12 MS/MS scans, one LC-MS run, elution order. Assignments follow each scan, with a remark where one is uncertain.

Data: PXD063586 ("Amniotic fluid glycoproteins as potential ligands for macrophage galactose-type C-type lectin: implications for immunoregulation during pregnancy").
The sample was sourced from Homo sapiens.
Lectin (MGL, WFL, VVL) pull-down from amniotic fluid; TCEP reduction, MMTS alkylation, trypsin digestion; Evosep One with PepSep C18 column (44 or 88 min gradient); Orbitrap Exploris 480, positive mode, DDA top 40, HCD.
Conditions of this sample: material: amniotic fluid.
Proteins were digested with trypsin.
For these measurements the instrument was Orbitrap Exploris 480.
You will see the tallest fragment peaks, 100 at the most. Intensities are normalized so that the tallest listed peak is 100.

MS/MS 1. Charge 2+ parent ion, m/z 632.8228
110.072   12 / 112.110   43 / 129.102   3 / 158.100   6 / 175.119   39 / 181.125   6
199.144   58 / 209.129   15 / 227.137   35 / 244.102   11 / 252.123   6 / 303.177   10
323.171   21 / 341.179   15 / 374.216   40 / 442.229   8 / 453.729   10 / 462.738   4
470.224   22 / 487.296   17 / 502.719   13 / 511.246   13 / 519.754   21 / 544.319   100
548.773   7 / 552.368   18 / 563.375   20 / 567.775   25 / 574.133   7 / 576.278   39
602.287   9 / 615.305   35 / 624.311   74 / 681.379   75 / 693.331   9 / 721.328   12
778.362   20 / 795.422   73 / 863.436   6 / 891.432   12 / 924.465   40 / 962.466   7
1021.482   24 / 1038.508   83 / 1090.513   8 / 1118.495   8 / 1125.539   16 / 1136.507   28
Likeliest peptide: [Delta:H(2)C(2)]-LSNENHGIAQR
Certainty: high
Monoisotopic mass: 1263.6320 Da | Organism: Homo sapiens | Order taken from the database: none
Fragment matches:
ion	m/z
y5+	544.319
y9+	1038.508
y6+	681.379
precursor-NH3++	624.311
y7+	795.422
a2+	199.144
a1+	112.110
y3+	374.216
y8+	924.465
y1+	175.119
b2+	227.137
y9-NH3+	1021.482
b4+	470.224
y9++	519.754
b3-H2O+	323.171
y4+	487.296
y10+	1125.539
b3+	341.179
b2-H2O+	209.129
y9-NH3++	511.246
b8+	891.432
immonium H	110.072
b6+	721.328
y8-H2O++	453.729
y2+	303.177
a6+	693.331
b10+	1090.513
a4+	442.229
b9+	962.466
a8+	863.436
y8++	462.738

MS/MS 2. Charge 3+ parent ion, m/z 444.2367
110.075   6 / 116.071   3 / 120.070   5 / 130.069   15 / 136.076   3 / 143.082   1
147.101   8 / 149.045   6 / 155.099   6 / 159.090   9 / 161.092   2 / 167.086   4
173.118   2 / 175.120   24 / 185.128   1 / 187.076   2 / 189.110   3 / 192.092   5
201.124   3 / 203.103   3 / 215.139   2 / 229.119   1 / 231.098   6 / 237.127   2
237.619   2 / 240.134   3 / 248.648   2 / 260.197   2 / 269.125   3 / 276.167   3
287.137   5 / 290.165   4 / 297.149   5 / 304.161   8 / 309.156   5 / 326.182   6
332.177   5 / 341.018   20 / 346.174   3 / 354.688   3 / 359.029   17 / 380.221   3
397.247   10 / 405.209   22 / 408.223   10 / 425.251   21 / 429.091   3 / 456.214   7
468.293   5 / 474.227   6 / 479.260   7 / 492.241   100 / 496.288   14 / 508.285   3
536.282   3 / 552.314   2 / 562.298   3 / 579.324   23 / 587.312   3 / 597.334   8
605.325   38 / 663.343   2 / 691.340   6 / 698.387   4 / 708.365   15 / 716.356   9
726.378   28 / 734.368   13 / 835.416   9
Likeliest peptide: [Delta:H(2)C(2)]-KGNVATEISTER
Certainty: high
Monoisotopic mass: 1329.6888 Da | Organism: Homo sapiens | Order taken from the database: K1-N3
Fragment matches:
ion	m/z
y4+	492.241
y5+	605.325
b7+	726.378
y1+	175.120
b6-H2O+	579.324
y3+	405.209
b4+	425.251
b7-H2O+	708.365
b5+	496.288
y6+	734.368
b4-NH3+	408.223
y6-H2O+	716.356
y7+	835.416
y2+	304.161
b6+	597.334
b5-NH3+	479.260
b3+	326.182
y4-H2O+	474.227
int. TE	231.098
b3-NH3+	309.156
a5+	468.293
y2-NH3+	287.137
a7+	698.387
b6-H2O++	290.165
int. TE-CO	203.103
y5-H2O+	587.312
b5-NH3++	240.134
int. IS	201.124
b7-H2O++	354.688
y4-H2O++	237.619
b5++	248.648

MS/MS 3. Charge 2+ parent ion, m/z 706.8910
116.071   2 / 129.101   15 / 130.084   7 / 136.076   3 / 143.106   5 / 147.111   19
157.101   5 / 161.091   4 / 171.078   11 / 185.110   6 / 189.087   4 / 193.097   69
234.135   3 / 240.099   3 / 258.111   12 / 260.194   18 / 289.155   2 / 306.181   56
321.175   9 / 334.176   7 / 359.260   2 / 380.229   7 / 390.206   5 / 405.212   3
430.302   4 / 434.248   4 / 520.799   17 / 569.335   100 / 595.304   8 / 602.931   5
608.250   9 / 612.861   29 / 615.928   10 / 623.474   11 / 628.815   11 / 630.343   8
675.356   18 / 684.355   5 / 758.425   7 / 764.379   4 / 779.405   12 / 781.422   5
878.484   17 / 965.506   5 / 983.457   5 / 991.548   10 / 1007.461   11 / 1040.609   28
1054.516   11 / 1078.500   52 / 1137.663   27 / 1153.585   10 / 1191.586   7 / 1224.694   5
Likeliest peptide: STSPPK[Carbamidomethyl]QAEAVLK
Certainty: low
Lower-ranked matches: STSPPKQAE[Carbamidomethyl]AVLK, very low
The site of the modification is ambiguous.
Fragment matches, assuming the first:
ion	m/z
y10++	569.335
y9+	1040.609
y10+	1137.663
y1+	147.111
y2+	260.194
y1-H2O+	129.101
b3-H2O+	258.111
b2-H2O+	171.078
b10+	1054.516
b11+	1153.585
int. PPK[Carbamidomethyl]	380.229
y1-NH3+	130.084
y11+	1224.694
y4+	430.302
b2+	189.087
a2+	161.091

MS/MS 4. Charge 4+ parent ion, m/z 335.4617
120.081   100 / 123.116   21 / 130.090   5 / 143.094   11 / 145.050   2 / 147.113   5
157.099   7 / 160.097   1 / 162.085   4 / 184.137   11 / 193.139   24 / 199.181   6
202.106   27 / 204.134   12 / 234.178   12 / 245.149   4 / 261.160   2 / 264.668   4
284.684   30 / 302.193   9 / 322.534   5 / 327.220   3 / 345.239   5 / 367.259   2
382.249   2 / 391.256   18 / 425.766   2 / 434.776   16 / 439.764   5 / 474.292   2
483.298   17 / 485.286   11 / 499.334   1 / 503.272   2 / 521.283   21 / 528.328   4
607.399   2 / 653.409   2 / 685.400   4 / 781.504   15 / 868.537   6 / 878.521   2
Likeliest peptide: FIIPSPK[Carbamidomethyl]RPVK
Certainty: moderate
Fragment matches:
ion	m/z
immonium F	120.081
y6++	391.256
y8++	483.298
y7++	434.776
y6+	781.504
y7+	868.537
y8+++	322.534
y1+	147.113
b2+	261.160
y8-H2O++	474.292
y7-H2O++	425.766
y4+	499.334

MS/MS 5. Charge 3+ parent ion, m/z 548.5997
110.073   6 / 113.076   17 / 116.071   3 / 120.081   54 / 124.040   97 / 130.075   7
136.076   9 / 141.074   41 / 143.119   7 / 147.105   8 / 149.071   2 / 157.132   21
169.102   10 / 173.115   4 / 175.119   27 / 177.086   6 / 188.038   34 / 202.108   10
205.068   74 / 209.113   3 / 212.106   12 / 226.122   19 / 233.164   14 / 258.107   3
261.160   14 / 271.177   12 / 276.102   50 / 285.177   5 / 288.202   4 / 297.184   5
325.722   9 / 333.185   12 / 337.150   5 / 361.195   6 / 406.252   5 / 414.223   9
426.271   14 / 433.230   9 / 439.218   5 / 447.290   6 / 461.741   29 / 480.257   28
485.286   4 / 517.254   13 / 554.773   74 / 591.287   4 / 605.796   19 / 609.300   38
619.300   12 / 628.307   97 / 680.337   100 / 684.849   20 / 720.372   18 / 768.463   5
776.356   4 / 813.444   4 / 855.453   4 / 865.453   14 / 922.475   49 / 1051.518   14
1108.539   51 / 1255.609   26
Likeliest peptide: GM[Oxidation]ALFGEGK[Carbamidomethyl]AEFTGR
Certainty: high
Monoisotopic mass: 1642.7773 Da | Organism: Homo sapiens | Order taken from the database: G1-M2, T13-G14
Fragment matches:
ion	m/z
y6+	680.337
y11++	628.307
y10++	554.773
immonium F	120.081
y10+	1108.539
b3+	276.102
y8+	922.475
y5+	609.300
y8++	461.741
y4+	480.257
y1+	175.119
y11+	1255.609
y12++	684.849
y13++	720.372
y7+	865.453
int. LF	261.160
y9+	1051.518
int. LF-CO	233.164
y9-H2O++	517.254
y3+	333.185
y11-H2O++	619.300
y7++	433.230
y5-H2O+	591.287

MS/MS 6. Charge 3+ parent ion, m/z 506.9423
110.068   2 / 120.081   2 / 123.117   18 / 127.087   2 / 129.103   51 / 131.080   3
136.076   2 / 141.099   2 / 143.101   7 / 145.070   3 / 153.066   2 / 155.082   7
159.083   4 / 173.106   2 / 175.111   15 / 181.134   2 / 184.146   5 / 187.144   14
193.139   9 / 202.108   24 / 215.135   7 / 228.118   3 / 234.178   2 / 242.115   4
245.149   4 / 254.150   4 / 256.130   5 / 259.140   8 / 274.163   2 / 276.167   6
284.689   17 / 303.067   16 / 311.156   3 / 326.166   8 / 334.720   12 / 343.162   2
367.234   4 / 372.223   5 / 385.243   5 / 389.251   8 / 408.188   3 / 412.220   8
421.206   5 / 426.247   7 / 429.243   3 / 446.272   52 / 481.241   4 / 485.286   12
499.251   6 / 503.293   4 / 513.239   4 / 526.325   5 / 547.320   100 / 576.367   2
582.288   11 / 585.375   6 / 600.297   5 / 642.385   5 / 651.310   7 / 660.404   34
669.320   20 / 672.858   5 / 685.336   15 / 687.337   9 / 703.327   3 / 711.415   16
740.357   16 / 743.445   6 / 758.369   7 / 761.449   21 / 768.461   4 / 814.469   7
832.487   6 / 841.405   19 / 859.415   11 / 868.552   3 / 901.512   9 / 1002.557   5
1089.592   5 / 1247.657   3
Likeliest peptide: [Carbamidomethyl]-VPGTSTSATLTGLTR
Certainty: moderate
Fragment matches:
ion	m/z
y5+	547.320
y4+	446.272
a1+	129.103
y6+	660.404
y7+	761.449
b7-H2O+	669.320
b9-H2O+	841.405
b8-H2O+	740.357
b9+	859.415
b6-H2O+	582.288
y9-H2O+	901.512
b7+	687.337
y2-NH3+	259.140
b4+	412.220
y3+	389.251
int. PG	155.082
b8+	758.369
y2+	276.167
y7-H2O+	743.445
b5+	499.251
y8+	832.487
y3-NH3+	372.223
y11-H2O+	1089.592
int. PGT	256.130
b6+	600.297
int. LTGL	385.243
y14-H2O++	672.858
y10-H2O+	1002.557
b2+	254.150
b5-H2O+	481.241
y4-NH3+	429.243
y13-H2O+	1247.657
int. PGTS	343.162
int. PG-CO	127.087
y5++	274.163

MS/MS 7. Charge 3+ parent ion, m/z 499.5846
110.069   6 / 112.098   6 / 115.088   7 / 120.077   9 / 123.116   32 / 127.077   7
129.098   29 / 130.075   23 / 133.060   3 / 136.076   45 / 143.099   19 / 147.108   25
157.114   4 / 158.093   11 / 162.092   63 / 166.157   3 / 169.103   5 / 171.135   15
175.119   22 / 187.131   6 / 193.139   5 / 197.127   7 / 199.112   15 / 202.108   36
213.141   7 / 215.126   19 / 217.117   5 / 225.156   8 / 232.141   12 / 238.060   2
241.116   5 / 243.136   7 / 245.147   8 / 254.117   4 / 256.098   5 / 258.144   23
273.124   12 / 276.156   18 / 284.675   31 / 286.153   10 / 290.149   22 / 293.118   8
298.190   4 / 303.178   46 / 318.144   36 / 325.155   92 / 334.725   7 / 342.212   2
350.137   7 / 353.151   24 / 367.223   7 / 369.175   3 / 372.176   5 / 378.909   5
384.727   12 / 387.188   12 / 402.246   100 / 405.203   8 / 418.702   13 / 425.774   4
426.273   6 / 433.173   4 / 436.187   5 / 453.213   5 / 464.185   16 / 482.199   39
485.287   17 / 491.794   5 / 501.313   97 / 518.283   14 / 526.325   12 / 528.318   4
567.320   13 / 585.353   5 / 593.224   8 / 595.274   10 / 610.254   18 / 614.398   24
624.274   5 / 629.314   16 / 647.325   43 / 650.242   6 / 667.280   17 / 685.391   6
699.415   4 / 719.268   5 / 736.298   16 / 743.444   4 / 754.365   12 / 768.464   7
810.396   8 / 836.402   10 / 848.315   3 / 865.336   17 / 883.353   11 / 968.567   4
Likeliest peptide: [Delta:H(2)C(2)]-QYYEGSEIVVAGR
Certainty: high
Monoisotopic mass: 1495.7307 Da | Organism: Homo sapiens | Order taken from the database: Q1-Y2, Y3-E4
Fragment matches:
ion	m/z
y4+	402.246
y5+	501.313
y3+	303.178
immonium Y	136.076
b2+	318.144
y6+	614.398
y1+	175.119
a2+	290.149
b4+	610.254
b5+	667.280
b7-H2O+	865.336
b6-H2O+	736.298
b3-NH3+	464.185
y2+	232.141
int. GSEI	387.188
b7+	883.353
y1-NH3+	158.093
y3-NH3+	286.153
b4-NH3+	593.224
int. YEG	350.137
b5-NH3+	650.242
a3+	453.213
y7+	743.444

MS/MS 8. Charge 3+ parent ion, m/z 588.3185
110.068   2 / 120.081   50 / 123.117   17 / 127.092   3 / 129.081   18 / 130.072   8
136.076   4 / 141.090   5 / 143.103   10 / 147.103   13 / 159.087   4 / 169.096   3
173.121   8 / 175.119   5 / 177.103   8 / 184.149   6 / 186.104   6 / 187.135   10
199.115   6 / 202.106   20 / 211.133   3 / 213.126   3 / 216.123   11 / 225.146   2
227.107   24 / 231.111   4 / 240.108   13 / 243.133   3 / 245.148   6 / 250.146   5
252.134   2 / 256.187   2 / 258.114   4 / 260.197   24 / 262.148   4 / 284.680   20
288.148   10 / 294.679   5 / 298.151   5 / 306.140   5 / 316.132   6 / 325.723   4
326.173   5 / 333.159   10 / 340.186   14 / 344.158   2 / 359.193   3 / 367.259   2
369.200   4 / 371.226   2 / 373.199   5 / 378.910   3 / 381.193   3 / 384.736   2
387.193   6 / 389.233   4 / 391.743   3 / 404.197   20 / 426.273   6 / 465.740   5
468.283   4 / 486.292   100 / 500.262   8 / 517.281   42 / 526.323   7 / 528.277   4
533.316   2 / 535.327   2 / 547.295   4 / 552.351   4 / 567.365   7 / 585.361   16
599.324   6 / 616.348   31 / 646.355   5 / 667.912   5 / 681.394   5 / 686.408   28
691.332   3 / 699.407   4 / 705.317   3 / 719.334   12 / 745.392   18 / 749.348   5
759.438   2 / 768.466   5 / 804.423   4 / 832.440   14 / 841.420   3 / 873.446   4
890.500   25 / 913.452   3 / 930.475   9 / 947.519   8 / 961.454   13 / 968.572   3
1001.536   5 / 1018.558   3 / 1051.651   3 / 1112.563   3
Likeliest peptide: [Carbamidomethyl]-M[Oxidation]KALVEQGFTVPEIK
Certainty: low
Lower-ranked matches: M[Oxidation]K[Carbamidomethyl]ALVEQGFTVPEIK, very low
The site of the modification is ambiguous.
Fragment matches, assuming the first:
ion	m/z
y4+	486.292
immonium F	120.081
b4+	517.281
b5+	616.348
y6+	686.408
y8+	890.500
y2+	260.197
b3+	404.197
b6+	745.392
y5+	585.361
int. PEI	340.186
b2+	333.159
b8+	930.475
b5-NH3+	599.324
b2-NH3+	316.132
y9-NH3+	1001.536
int. VPE	326.173
b6++	373.199
b8++	465.740
b6-CH4SO+	681.394
b5-CH4SO+	552.351
b7+	873.446
y4-H2O+	468.283
y9+	1018.558
b8-NH3+	913.452
int. EI	243.133
y3-H2O+	371.226

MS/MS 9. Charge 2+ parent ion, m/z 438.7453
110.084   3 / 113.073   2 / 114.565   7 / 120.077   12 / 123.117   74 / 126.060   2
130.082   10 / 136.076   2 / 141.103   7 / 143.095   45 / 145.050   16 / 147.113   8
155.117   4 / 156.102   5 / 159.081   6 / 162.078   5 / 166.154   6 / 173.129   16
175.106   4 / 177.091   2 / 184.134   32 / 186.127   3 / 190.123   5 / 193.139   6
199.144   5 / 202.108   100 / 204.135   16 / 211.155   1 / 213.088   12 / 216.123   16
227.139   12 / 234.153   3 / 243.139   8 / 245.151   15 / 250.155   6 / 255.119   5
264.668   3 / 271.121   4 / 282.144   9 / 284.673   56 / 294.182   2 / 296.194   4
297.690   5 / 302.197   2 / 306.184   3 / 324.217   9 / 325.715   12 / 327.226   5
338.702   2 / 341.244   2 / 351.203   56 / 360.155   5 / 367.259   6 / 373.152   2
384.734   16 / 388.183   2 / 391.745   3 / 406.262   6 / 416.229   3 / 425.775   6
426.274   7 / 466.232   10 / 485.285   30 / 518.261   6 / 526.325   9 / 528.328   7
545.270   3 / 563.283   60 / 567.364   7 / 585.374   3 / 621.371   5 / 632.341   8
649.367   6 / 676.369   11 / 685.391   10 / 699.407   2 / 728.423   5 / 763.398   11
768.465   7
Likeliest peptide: LSLPDFK[Carbamidomethyl]
Certainty: low
Fragment matches:
ion	m/z
y4+	563.283
y2+	351.203
y1+	204.135
a2+	173.129
y5+	676.369
y6+	763.398
y3+	466.232
y4++	282.144
int. PDF	360.155
b3-H2O+	296.194
y4-H2O+	545.270

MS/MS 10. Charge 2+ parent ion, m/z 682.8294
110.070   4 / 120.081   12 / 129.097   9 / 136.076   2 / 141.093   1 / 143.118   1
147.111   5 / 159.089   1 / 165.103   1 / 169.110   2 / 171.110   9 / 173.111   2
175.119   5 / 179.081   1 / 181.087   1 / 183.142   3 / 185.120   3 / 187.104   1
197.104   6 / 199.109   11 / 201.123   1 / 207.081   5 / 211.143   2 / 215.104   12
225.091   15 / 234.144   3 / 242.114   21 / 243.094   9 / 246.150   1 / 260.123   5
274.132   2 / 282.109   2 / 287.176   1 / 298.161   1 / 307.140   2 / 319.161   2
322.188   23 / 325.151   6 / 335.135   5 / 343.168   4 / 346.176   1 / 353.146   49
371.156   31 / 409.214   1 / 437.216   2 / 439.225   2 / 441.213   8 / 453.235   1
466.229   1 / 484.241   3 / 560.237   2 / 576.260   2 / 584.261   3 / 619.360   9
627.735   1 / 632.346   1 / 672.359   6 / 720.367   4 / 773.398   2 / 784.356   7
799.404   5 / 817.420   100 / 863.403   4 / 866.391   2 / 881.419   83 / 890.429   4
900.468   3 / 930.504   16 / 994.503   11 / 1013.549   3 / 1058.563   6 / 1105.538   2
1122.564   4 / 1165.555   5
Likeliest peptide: [Delta:H(2)C(2)]-ESQLPTVM[Oxidation]DFR
Certainty: moderate
Fragment matches:
ion	m/z
y7-CH4SO+	817.420
y7+	881.419
b3-H2O+	353.146
b3+	371.156
y2+	322.188
y8-CH4SO+	930.504
immonium F	120.081
a2+	215.104
y8+	994.503
int. PT	199.109
y7++	441.213
y9-CH4SO+	1058.563
y1+	175.119
y6-CH4SO+	720.367
y7-H2O+	863.403
y9+	1122.564
b4+	484.241
int. PTVM[Oxidation]D	560.237
y3+	437.216
int. LP	211.143
y9-NH3+	1105.538
int. TV	201.123
y7-CH4SO++	409.214
b4-H2O+	466.229

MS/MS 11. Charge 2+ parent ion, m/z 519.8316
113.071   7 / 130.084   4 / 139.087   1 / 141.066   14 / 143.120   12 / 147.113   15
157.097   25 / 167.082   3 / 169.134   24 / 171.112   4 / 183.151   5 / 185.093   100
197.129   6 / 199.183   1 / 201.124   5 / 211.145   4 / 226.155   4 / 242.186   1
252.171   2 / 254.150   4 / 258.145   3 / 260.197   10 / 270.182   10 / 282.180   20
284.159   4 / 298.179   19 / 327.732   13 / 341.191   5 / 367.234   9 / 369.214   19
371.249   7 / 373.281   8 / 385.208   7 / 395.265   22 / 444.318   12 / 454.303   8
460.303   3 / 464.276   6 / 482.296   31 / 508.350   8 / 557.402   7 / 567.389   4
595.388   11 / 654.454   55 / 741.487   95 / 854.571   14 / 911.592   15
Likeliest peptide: [Delta:H(2)C(2)]-TGISPLALIK
Certainty: high
Monoisotopic mass: 1037.6485 Da | Organism: Homo sapiens | Order taken from the database: none
Fragment matches:
ion	m/z
b2+	185.093
y7+	741.487
y6+	654.454
a2+	157.097
int. PLAL	395.265
int. PLA	282.180
int. SPLA	369.214
b3+	298.179
y1+	147.113
y9+	911.592
y8+	854.571
y6++	327.732
y4+	444.318
y2+	260.197
a3+	270.182
int. PLALI	508.350
y3+	373.281
y7++	371.249
b4+	385.208
y5+	557.402
int. PL-CO	183.151
int. IS	201.124
y1-NH3+	130.084
int. GI	171.112
int. PL	211.145
int. GIS	258.145
b2-H2O+	167.082
y2-H2O+	242.186

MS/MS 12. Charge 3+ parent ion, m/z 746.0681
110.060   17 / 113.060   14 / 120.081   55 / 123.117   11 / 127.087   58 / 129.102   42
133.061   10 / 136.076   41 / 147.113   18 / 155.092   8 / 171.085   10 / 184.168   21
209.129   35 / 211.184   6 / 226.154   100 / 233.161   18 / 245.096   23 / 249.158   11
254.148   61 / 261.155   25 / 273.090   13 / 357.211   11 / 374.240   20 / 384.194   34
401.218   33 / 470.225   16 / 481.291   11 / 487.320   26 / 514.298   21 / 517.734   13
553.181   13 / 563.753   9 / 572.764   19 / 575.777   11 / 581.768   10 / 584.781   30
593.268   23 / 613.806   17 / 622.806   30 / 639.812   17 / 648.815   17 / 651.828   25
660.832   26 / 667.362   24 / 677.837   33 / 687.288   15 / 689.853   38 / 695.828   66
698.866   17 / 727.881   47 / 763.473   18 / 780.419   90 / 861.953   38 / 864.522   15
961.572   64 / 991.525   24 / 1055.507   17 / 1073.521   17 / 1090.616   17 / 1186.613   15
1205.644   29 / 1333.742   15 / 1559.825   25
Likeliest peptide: [Delta:H(2)C(2)]-QVFLYPEKDEPTYILNIK
Certainty: high
Monoisotopic mass: 2235.1827 Da | Organism: Homo sapiens | Order taken from the database: Q1-V2, P6-E7, Y13-I14, N16-I17
Fragment matches:
ion	m/z
a2+	226.154
y13++	780.419
y8+	961.572
b2+	254.148
a1+	127.087
immonium F	120.081
y1-H2O+	129.102
immonium Y	136.076
y14++	861.953
b3-NH3+	384.194
b3+	401.218
b11-H2O++	677.837
y10+	1205.644
y4+	487.320
y13+	1559.825
b4+	514.298
y3+	374.240
y1+	147.113
y6+	763.473
y9+	1090.616
int. PEKD	470.225
y7+	864.522
y11+	1333.742
y3-NH3+	357.211
y8++	481.291